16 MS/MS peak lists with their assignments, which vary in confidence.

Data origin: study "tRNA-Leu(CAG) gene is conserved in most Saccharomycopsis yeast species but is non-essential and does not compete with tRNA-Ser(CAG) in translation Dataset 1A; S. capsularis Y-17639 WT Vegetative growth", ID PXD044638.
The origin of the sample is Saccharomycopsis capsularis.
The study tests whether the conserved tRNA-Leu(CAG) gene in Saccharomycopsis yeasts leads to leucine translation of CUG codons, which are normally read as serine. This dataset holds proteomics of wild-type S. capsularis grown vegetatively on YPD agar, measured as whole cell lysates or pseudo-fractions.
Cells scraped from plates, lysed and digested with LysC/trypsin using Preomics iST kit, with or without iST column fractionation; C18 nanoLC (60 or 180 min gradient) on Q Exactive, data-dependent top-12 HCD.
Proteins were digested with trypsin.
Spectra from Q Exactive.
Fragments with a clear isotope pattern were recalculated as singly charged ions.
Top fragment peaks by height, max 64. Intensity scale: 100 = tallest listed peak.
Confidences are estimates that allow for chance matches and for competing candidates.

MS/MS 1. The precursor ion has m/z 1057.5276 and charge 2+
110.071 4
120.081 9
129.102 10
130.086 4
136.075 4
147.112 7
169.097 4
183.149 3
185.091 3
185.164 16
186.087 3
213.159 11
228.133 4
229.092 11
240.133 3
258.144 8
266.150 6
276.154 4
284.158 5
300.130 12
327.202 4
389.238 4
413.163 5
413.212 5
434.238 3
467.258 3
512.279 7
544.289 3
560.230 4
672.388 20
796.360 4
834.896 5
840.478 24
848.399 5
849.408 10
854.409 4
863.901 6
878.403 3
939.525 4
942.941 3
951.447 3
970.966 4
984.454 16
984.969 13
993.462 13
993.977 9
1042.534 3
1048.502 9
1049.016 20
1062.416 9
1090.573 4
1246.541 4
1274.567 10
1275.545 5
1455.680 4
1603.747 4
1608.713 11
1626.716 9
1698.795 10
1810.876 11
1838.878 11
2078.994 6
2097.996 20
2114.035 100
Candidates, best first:
#1 VLNNAFSYDLVPAPSVIEK + a calcium ion in place of two protons (+37.947 Da) (site open) [90%]
Peaks accounted for:
147.11 → y1
276.15 → y2
389.24 → y3
672.39 → y6
840.48 → y8
951.45 → y17^2
213.16 → b2
327.20 → b3
512.28 → b5
1062.42 → b9
1274.57 → b11
1838.88 → b17
129.10 → y1-H2O
130.09 → y1-NH3
258.14 → y2-H2O
942.94 → y17-NH3^2
185.16 → a2
1049.02 → precursor-NH3^2
2114.04 → precursor
266.15 → internal-PAP
284.16 → internal-PSV
300.13 → internal-NNA
413.21 → internal-LNNA
120.08 → Imm-F
136.08 → Imm-Y

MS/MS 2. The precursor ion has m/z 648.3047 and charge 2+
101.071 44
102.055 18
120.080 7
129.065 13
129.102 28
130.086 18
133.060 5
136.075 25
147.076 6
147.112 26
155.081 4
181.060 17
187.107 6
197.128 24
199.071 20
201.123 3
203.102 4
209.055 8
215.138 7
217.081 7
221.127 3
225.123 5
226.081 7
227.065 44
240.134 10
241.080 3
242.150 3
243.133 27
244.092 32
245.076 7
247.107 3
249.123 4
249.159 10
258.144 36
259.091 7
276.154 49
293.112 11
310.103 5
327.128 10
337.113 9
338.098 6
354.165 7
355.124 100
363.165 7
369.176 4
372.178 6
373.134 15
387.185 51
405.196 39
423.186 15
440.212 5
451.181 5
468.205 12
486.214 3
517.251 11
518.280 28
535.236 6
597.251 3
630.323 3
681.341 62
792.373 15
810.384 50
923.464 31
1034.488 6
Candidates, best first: unidentified

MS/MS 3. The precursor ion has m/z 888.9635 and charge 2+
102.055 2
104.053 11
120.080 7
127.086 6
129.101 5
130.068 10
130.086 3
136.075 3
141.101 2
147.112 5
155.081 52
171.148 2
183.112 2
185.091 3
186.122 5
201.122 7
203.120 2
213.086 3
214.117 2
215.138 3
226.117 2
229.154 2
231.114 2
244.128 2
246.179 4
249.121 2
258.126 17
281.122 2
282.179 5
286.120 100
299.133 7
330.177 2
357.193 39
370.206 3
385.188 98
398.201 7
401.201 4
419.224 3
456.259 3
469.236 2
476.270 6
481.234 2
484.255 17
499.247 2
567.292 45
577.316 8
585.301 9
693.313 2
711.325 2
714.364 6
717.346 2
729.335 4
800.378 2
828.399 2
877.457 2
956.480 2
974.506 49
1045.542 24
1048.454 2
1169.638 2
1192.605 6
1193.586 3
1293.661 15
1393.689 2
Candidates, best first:
#1 [+26.0157]-AGMVVTFAPSNVTTEVK [90%]
Peaks accounted for:
147.11 → y1
246.18 → y2
476.27 → y4
577.32 → y5
877.46 → y8
974.51 → y9
1045.54 → y10
1192.61 → y11
1293.66 → y12
155.08 → b2
286.12 → b3
385.19 → b4
484.26 → b5
585.30 → b6
129.10 → y1-H2O
130.09 → y1-NH3
229.15 → y2-NH3
567.29 → b6-H2O
714.36 → b7-H2O
127.09 → a2
258.13 → a3
357.19 → a4
456.26 → a5
183.11 → internal-VT-H2O
185.09 → internal-PS
186.12 → internal-NV-CO
201.12 → internal-VT
203.12 → internal-MV-CO
214.12 → internal-NV
231.11 → internal-MV
249.12 → internal-TF
281.12 → internal-PSN-H2O
299.13 → internal-PSN
398.20 → internal-PSNV
419.22 → internal-VTFA
499.25 → internal-PSNVT
102.06 → Imm-E
104.05 → Imm-M
120.08 → Imm-F

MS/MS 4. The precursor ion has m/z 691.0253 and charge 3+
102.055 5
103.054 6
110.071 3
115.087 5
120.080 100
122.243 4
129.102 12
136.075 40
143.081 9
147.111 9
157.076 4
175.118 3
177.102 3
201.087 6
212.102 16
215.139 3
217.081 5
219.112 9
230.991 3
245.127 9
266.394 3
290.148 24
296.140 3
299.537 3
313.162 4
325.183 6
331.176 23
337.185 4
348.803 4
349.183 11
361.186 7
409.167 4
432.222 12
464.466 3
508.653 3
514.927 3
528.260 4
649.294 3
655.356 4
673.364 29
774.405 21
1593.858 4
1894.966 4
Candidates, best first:
#1 AAFAAIGNTYGFLTPNLW[+15.9949]K [40%]
Peaks accounted for:
147.11 → y1
349.18 → y2
673.36 → y5
337.19 → y5^2
774.41 → y6
143.08 → b2
290.15 → b3
361.19 → b4
432.22 → b5
129.10 → y1-H2O
331.18 → y2-H2O
115.09 → a2
212.10 → internal-PN
215.14 → internal-LT
219.11 → internal-AF
325.18 → internal-PNL
120.08 → Imm-F
136.08 → Imm-Y

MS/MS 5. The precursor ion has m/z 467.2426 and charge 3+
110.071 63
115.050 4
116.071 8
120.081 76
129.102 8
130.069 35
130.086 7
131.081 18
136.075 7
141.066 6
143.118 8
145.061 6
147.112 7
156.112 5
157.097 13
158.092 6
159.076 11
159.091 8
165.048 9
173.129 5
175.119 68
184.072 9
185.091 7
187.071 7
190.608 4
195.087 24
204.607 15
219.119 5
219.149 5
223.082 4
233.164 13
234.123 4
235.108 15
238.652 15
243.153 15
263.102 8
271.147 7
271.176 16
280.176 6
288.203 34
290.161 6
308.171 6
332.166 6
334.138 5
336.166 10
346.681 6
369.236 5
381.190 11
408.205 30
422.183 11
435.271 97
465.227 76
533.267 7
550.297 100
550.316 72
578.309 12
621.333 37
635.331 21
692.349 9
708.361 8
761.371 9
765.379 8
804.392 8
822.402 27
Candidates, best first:
#1 [+26.0157]-MLHGIGGSADFLR [80%]
Peaks accounted for:
175.12 → y1
288.20 → y2
435.27 → y3
550.30 → y4
621.33 → y5
708.36 → y6
765.38 → y7
822.40 → y8
271.15 → b2
408.21 → b3
204.61 → b3^2
465.23 → b4
578.31 → b5
635.33 → b6
692.35 → b7
346.68 → b7^2
158.09 → y1-NH3
271.18 → y2-NH3
533.27 → y4-NH3
804.39 → y8-H2O
761.37 → b8-H2O
381.19 → b8-H2O^2
130.07 → a1
243.15 → a2
550.32 → a5
115.05 → internal-GG
131.08 → internal-SA-CO
141.07 → internal-SA-H2O
145.06 → internal-GS
159.08 → internal-SA
187.07 → internal-AD
195.09 → internal-HG
235.11 → internal-DF-CO
263.10 → internal-DF
308.17 → internal-LHG
334.14 → internal-ADF
110.07 → Imm-H
120.08 → Imm-F

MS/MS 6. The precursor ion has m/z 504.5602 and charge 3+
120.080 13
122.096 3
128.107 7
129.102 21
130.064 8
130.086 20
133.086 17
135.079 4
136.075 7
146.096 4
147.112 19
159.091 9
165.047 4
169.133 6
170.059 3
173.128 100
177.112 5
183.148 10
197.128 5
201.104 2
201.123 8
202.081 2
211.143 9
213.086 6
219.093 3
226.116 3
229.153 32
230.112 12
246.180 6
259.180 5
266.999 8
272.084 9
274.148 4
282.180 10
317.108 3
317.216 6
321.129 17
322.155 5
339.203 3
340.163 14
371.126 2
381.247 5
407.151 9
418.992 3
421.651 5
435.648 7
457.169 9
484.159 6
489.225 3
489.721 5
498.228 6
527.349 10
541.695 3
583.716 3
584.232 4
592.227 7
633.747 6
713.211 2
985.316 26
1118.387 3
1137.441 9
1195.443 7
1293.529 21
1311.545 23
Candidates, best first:
#1 SISNDWEDPLAVK and a calcium ion in place of two protons (+37.947 Da), position not fixed by the fragments [40%]
Peaks accounted for:
147.11 → y1
246.18 → y2
317.22 → y3
527.35 → y5
1311.55 → y11
201.12 → b2
985.32 → b8
1195.44 → b10
129.10 → y1-H2O
130.09 → y1-NH3
229.15 → y2-NH3
1293.53 → y11-H2O
173.13 → a2
183.15 → internal-PL-CO
202.08 → internal-SN
211.14 → internal-PL
213.09 → internal-DP
282.18 → internal-PLA
381.25 → internal-PLAV
159.09 → Imm-W

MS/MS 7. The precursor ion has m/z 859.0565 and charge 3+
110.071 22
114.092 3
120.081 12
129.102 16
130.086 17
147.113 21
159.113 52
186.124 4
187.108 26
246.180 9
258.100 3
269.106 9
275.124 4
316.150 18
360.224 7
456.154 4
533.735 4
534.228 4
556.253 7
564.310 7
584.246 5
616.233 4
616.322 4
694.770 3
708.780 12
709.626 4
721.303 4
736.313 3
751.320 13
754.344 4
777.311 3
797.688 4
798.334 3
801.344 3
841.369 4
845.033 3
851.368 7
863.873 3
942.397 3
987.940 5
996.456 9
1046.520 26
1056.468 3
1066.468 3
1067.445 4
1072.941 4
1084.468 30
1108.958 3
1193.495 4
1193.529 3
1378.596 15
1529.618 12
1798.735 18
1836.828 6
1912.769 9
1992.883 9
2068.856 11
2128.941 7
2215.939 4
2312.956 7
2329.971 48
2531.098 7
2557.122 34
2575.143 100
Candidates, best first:
#1 SVEMHHETLEQGLPGDNVGFNVK + a calcium ion in place of two protons (+37.947 Da) (site open) [90%]
Peaks accounted for:
147.11 → y1
246.18 → y2
360.22 → y3
564.31 → y5
1084.47 → y10
996.46 → y18^2
2128.94 → y19
187.11 → b2
316.15 → b3
584.25 → b5
721.30 → b6
1193.53 → b10
1378.60 → b12
1798.74 → b16
1912.77 → b17
2068.86 → b19
2215.94 → b20
2329.97 → b21
129.10 → y1-H2O
130.09 → y1-NH3
1066.47 → y10-H2O
1067.45 → y10-NH3
533.74 → y10-H2O^2
534.23 → y10-NH3^2
1836.83 → y17-H2O
987.94 → y18-NH3^2
1056.47 → y19-NH3^2
2312.96 → b21-NH3
159.11 → a2
556.25 → a5
2575.14 → precursor
269.11 → internal-MH
275.12 → internal-HH
110.07 → Imm-H
120.08 → Imm-F

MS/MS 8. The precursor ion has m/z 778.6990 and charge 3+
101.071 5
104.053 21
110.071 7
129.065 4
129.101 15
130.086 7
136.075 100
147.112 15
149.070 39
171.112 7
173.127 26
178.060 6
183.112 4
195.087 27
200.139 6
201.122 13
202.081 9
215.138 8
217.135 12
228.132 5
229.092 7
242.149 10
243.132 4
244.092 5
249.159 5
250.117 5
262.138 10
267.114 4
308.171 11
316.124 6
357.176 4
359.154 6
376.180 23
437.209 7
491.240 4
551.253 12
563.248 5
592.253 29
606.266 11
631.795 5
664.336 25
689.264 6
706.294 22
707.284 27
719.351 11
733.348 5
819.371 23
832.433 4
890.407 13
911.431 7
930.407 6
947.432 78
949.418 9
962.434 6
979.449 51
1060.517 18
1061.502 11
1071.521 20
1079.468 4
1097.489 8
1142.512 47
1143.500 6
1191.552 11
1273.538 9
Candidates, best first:
#1 GHLQ[+0.9840]NISNNYMIGAINSENDK via the M+1 peak [55%]
#2 GHLQN[+0.9840]ISNNYMIGAINSENDK via the M+1 peak [30%]
Peaks accounted for, assuming the first:
147.11 → y1
262.14 → y2
376.18 → y3
592.25 → y5
706.29 → y6
819.37 → y7
890.41 → y8
947.43 → y9
1060.52 → y10
1191.55 → y11
195.09 → b2
308.17 → b3
437.21 → b4
551.25 → b5
664.34 → b6
979.45 → b9
1142.51 → b10
1273.54 → b11
129.10 → y1-H2O
130.09 → y1-NH3
359.15 → y3-NH3
689.26 → y6-NH3
930.41 → y9-NH3
733.35 → b7-H2O
962.43 → b9-NH3
563.25 → b10-NH3^2
101.07 → internal-GA-CO
129.07 → internal-GA
171.11 → internal-IG
173.13 → internal-IS-CO
183.11 → internal-IS-H2O
200.14 → internal-NI-CO
201.12 → internal-IS
202.08 → internal-SN
215.14 → internal-LQ[+0.9840]-CO
228.13 → internal-NI
229.09 → internal-NN
242.15 → internal-IGA
243.13 → internal-LQ[+0.9840]
244.09 → internal-Q[+0.9840]N
316.12 → internal-SNN
357.18 → internal-LQ[+0.9840]N
104.05 → Imm-M
110.07 → Imm-H
136.08 → Imm-Y

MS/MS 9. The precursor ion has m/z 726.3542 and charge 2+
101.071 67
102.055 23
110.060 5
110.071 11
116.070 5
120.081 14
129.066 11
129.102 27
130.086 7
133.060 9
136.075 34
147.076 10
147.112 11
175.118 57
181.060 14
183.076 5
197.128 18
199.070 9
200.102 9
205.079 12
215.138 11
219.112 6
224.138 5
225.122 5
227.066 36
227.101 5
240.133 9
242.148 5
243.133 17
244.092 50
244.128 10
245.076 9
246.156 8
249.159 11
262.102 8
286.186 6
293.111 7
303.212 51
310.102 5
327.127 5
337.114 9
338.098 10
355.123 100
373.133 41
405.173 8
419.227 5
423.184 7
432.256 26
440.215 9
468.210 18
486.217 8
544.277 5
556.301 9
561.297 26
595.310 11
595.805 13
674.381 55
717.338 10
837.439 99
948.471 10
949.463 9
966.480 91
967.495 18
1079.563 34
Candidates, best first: no peptide assigned

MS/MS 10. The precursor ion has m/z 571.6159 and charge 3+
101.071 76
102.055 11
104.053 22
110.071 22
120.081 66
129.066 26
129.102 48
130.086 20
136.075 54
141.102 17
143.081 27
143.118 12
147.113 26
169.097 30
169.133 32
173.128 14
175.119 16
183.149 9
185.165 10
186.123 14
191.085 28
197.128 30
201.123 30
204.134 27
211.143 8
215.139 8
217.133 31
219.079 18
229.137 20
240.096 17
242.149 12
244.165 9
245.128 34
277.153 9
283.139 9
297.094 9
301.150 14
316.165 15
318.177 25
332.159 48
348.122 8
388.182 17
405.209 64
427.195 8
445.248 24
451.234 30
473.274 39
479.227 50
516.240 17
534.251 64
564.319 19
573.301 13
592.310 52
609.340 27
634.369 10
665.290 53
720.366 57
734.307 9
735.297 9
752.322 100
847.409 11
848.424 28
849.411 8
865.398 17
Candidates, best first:
#1 [+26.0157]-FAAYLQQLSMESNGK [90%]
Peaks accounted for:
147.11 → y1
204.13 → y2
318.18 → y3
405.21 → y4
534.25 → y5
665.29 → y6
752.32 → y7
865.40 → y8
245.13 → b2
316.17 → b3
479.23 → b4
592.31 → b5
720.37 → b6
848.42 → b7
129.10 → y1-H2O
130.09 → y1-NH3
186.12 → y2-H2O
301.15 → y3-NH3
388.18 → y4-NH3
516.24 → y5-H2O
734.31 → y7-H2O
735.30 → y7-NH3
847.41 → y8-H2O
217.13 → a2
451.23 → a4
564.32 → a5
143.08 → internal-AA
173.13 → internal-LS-CO
191.09 → internal-SM-CO
201.12 → internal-LS
219.08 → internal-SM
242.15 → internal-LQ
277.15 → internal-YL
348.12 → internal-SME
101.07 → Imm-Q
102.06 → Imm-E
104.05 → Imm-M
120.08 → Imm-F
136.08 → Imm-Y

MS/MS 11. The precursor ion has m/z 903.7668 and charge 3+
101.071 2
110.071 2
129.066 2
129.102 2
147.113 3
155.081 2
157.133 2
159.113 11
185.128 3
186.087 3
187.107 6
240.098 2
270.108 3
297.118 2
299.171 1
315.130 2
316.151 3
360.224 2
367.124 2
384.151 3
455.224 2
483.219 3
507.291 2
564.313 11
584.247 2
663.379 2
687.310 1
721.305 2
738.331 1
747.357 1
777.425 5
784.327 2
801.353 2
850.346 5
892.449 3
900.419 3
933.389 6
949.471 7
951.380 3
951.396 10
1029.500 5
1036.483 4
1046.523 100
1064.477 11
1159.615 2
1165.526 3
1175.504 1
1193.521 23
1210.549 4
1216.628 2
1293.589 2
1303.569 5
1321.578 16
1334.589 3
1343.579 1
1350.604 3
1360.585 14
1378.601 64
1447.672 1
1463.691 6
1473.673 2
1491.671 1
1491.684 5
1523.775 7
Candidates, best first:
#1 SVEMHHETLEQGVPGDNVGFNVKSV [70%]
#2 SVEMHHETLEQGPVGDNVGFNVKSV [15%]
These differ by one swap of neighbours.
Peaks accounted for, assuming the first:
187.11 → b2
316.15 → b3
584.25 → b5
721.31 → b6
850.35 → b7
951.40 → b8
1064.48 → b9
1193.52 → b10
1321.58 → b11
1378.60 → b12
933.39 → b8-H2O
1175.50 → b10-H2O
1303.57 → b11-H2O
1360.59 → b12-H2O
159.11 → a2
1036.48 → a9
1165.53 → a10
1293.59 → a11
1350.60 → a12
155.08 → internal-PG
186.09 → internal-QG
270.11 → internal-PGD
297.12 → internal-EQG-H2O
315.13 → internal-EQG
384.15 → internal-PGDN
483.22 → internal-PGDNV
101.07 → Imm-Q
110.07 → Imm-H

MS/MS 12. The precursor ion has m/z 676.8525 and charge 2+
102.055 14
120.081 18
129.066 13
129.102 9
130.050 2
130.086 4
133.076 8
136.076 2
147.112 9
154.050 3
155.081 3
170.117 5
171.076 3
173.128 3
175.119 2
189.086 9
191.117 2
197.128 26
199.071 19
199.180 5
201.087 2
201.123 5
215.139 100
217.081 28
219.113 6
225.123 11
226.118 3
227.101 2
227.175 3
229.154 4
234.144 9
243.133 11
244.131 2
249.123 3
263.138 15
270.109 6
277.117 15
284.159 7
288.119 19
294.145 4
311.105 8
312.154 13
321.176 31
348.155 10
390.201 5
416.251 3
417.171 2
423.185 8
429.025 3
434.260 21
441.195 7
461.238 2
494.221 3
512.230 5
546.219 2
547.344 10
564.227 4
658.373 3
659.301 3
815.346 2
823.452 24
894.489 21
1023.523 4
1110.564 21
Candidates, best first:
#1 Q[+0.9840]ISEAFEILSSK [90%]
Peaks accounted for:
147.11 → y1
234.14 → y2
321.18 → y3
434.26 → y4
547.34 → y5
823.45 → y7
894.49 → y8
1023.52 → y9
1110.56 → y10
243.13 → b2
129.10 → y1-H2O
130.09 → y1-NH3
416.25 → y4-H2O
658.37 → y6-H2O
225.12 → b2-H2O
312.15 → b3-H2O
441.20 → b4-H2O
512.23 → b5-H2O
659.30 → b6-H2O
102.06 → a1
215.14 → a2
173.13 → internal-IS-CO
189.09 → internal-SE-CO
191.12 → internal-AF-CO
199.07 → internal-SE-H2O
199.18 → internal-IL-CO
201.09 → internal-EA
201.12 → internal-IS
217.08 → internal-SE
219.11 → internal-AF
227.18 → internal-IL
249.12 → internal-FE-CO
270.11 → internal-SEA-H2O
277.12 → internal-FE
288.12 → internal-SEA
348.16 → internal-EAF
390.20 → internal-FEI
461.24 → internal-AFEI
120.08 → Imm-F

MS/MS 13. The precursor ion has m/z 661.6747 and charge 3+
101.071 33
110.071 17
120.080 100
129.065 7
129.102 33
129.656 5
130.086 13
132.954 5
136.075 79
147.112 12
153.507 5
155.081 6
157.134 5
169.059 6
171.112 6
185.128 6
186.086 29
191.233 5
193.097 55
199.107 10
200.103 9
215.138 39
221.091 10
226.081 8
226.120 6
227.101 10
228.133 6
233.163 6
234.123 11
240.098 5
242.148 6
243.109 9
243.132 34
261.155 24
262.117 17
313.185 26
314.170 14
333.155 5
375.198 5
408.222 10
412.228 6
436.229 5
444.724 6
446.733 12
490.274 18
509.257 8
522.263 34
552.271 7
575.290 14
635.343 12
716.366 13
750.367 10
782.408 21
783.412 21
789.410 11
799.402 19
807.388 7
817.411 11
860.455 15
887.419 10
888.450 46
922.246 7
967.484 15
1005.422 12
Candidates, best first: unknown

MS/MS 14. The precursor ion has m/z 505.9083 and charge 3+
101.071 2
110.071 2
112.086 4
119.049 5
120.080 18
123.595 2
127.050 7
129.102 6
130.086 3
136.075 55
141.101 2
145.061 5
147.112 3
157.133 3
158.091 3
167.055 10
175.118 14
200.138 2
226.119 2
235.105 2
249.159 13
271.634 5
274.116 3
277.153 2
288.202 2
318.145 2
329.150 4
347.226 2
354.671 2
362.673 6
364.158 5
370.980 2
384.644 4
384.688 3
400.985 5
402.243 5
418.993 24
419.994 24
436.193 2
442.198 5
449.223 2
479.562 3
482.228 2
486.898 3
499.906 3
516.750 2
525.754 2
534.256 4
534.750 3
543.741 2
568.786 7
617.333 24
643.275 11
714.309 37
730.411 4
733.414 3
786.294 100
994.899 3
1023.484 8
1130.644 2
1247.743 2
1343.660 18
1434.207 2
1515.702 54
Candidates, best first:
#1 GDYLAIDLGGTNLR and a calcium ion in place of two protons (+37.947 Da), position not fixed by the fragments [90%]
Peaks accounted for:
175.12 → y1
288.20 → y2
402.24 → y3
617.33 → y6
730.41 → y7
442.20 → y8^2
534.26 → y10^2
1343.66 → y12
486.90 → y13^3
786.29 → b7
158.09 → y1-NH3
145.06 → a2
499.91 → precursor-H2O^3
1515.70 → precursor
249.16 → internal-YL-CO
277.15 → internal-YL
112.09 → Imm-R-NH3
136.08 → Imm-Y

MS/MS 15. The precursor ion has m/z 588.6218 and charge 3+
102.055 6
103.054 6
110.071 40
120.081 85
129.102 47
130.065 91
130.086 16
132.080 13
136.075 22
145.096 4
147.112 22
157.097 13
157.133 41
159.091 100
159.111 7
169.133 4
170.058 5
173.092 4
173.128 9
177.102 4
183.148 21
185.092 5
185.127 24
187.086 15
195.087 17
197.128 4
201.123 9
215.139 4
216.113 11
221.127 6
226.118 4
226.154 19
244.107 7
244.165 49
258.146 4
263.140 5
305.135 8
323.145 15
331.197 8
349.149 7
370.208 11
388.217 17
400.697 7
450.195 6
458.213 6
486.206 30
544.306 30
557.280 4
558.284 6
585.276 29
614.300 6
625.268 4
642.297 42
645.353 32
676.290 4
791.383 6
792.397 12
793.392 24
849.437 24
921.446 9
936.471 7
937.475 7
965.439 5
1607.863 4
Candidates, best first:
#1 HGQYVGWSGFTGVGSPK [75%]
Peaks accounted for:
147.11 → y1
244.17 → y2
331.20 → y3
388.22 → y4
544.31 → y6
645.35 → y7
849.44 → y9
936.47 → y10
195.09 → b2
323.15 → b3
486.21 → b4
585.28 → b5
642.30 → b6
129.10 → y1-H2O
130.09 → y1-NH3
226.15 → y2-H2O
157.10 → y3-H2O^2
370.21 → y4-H2O
305.14 → b3-H2O
625.27 → b6-NH3
458.21 → a4
557.28 → a5
614.30 → a6
185.09 → internal-SP
216.11 → internal-GW-CO
244.11 → internal-GW
258.15 → internal-TGV
263.14 → internal-YV
349.15 → internal-GQY
110.07 → Imm-H
120.08 → Imm-F
136.08 → Imm-Y
159.09 → Imm-W
937.48 → y10 iso1

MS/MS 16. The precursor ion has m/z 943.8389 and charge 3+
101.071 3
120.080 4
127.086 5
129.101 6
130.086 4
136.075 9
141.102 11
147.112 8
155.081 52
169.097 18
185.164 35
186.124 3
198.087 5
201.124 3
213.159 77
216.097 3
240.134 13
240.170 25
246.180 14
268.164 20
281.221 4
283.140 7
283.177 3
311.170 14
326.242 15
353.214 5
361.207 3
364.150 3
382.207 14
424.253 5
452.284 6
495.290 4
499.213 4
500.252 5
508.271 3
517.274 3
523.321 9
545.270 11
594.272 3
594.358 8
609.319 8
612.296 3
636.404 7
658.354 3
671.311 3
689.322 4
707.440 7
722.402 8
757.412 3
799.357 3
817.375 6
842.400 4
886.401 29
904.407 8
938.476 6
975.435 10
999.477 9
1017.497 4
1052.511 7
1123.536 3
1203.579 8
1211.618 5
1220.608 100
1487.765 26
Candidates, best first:
#1 IIIPAAAAYGSQ[+0.9840]ALPGIPANSELTFDVK via the M+1 peak [55%]
#2 IIIPAAAAYGSQALPGIPANSELTFDVK via the M+2 peak [30%]
Deamidation and a 13C precursor both add about 1 Da.
Peaks accounted for, assuming the first:
147.11 → y1
246.18 → y2
361.21 → y3
508.27 → y4
609.32 → y5
722.40 → y6
938.48 → y8
1052.51 → y9
1220.61 → y11
1487.77 → y14
129.10 → y1-H2O
130.09 → y1-NH3
1203.58 → y11-NH3
658.35 → y12-H2O^2
1211.62 → b13-NH3
240.13 → internal-PAA
268.16 → internal-LPG
283.14 → internal-PAN
311.17 → internal-PAAA
353.21 → internal-IPAA
364.15 → internal-TFD
382.21 → internal-PAAAA
499.21 → internal-PANSE
545.27 → internal-PAAAAY
612.30 → internal-PANSEL
120.08 → Imm-F
136.08 → Imm-Y